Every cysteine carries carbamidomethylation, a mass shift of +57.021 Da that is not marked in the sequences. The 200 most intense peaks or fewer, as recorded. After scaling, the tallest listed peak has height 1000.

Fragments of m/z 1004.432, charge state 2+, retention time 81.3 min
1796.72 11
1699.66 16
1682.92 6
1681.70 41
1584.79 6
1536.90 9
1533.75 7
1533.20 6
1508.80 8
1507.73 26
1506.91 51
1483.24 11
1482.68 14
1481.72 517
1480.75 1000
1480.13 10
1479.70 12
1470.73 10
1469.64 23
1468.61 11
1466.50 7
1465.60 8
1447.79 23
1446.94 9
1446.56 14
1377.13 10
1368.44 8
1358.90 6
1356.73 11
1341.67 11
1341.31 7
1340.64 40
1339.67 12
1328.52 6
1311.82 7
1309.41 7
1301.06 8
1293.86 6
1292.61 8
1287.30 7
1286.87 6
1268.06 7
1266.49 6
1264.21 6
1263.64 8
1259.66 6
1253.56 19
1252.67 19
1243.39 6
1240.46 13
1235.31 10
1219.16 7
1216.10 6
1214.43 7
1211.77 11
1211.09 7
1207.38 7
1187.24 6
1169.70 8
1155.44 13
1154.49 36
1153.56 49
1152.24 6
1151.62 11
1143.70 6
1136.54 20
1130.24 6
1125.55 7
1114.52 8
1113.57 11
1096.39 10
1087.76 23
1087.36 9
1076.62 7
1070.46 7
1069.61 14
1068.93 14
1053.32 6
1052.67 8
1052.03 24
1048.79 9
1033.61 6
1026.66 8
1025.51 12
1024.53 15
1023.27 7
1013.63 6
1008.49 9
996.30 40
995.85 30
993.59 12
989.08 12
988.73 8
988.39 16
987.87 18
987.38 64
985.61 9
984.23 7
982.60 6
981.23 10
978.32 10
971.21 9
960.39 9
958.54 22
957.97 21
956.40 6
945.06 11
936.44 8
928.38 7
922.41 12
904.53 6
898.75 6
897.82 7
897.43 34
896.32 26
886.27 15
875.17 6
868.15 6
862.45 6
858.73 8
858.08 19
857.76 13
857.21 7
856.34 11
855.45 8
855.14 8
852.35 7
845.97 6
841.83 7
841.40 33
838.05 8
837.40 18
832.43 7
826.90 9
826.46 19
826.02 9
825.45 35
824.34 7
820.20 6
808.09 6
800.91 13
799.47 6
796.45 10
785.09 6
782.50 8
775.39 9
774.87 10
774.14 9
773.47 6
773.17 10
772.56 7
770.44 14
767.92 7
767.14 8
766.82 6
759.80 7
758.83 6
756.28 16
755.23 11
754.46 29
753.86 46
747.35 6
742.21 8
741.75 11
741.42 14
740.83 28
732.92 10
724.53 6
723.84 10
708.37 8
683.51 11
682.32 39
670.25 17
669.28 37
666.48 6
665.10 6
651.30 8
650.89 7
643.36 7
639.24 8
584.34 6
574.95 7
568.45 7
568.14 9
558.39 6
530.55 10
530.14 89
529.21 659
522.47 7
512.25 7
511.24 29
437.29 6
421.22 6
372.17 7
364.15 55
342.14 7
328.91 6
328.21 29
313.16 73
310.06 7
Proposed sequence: PDDPDESVEQTINEEYK
ID confidence: 0.90
Modifications: none
Elemental formula: C84H126N20O37
Matched intensity: 6%
Bonds covered: 5 of 16
Species: Prymnesium parvum
Order not fixed by the main ion series: P1-D3, P4-E6, S7-V8, E9-Q10, T11-I12, N13-K17
What each peak is: y9 = 1153.56, b15-NH3 = 1681.70, y5 = 682.32, b6 = 669.28, y9 M+1 = 1154.49, b3 = 328.21, y7 = 896.32, b6 M+1 = 670.25, y5 M+1 = 683.51

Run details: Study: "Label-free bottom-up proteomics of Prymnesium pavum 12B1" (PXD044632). The sample comes from Prymnesium parvum. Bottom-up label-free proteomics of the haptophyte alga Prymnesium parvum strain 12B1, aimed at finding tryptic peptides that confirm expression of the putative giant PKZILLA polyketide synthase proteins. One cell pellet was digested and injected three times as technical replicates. Recorded for this sample: strain: 12B1; material: lyophilized cell pellet; extract: tryptic peptides (urea/SDS lysate). Digestion enzyme: trypsin. Peptides were fragmented with CID and the spectra were recorded on Orbitrap Fusion. MS2 resolution: low (0.5 m/z tolerance).